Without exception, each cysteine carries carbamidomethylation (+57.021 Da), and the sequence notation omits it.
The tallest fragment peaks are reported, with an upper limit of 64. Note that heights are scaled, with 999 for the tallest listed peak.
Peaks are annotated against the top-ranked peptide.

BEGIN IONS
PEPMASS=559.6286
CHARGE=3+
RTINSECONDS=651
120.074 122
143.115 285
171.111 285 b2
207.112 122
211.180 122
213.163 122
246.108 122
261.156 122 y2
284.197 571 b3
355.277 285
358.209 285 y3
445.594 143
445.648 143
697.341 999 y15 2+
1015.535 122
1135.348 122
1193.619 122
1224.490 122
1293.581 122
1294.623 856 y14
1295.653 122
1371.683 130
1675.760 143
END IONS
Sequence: AVLVTGGGGEGNHGLPNK [high]
Formula: C71H117N23O24 | Matched intensity: 56% | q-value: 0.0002

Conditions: The digestion used trypsin. Mass spectrometer: TripleTOF 6600+.